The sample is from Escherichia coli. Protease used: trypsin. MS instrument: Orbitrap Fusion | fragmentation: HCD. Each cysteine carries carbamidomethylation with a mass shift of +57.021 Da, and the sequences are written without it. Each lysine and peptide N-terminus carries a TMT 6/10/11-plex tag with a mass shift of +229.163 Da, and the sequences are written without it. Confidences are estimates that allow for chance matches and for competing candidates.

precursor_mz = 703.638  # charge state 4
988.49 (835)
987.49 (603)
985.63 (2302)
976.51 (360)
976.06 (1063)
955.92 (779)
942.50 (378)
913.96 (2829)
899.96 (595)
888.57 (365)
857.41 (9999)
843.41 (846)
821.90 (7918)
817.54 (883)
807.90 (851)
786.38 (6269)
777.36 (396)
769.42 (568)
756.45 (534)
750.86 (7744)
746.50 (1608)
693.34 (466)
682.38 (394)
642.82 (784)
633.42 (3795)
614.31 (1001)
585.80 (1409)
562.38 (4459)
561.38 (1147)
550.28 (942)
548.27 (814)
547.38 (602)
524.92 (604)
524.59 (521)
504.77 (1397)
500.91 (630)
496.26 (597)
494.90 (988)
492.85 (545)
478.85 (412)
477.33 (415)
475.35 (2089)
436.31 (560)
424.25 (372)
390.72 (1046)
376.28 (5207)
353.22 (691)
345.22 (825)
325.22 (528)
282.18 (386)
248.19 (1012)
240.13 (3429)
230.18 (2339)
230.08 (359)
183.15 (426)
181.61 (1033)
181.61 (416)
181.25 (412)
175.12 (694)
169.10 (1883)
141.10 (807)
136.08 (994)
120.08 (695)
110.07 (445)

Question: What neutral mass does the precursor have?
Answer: The value is 2810.523 Da, the product of (m/z − 1.00728) and 4.

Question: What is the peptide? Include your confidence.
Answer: GGGRPDMAQAGGTDAAALPAALASVK
How sure: 0.99

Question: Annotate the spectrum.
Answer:
- y1, 376.28
- y2, 475.35
- y3, 562.38
- y4, 633.42
- y5, 746.50
- y6, 817.54
- y7, 888.57
- y8, 985.63
- b6, 769.42
- b9^2, 550.28
- b10^2, 585.80
- b11^2, 614.31
- b12^2, 642.82
- b13^2, 693.34
- b14^2, 750.86
- b15^2, 786.38
- b16^2, 821.90
- b17^2, 857.41
- b18^2, 913.96
- internal-PA-28, 141.10
- internal-PA, 169.10
- internal-PAA, 240.13
- internal-ALP, 282.18
- internal-AALP, 353.22
- internal-PAALA, 424.25

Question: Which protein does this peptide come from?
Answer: Alanine--tRNA ligase (alaS, Q8X3W8), residues 843 to 868.

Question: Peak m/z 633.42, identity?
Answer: mz=633.42; ion=y4; description=the last 4 residues (ASVK), charge 1+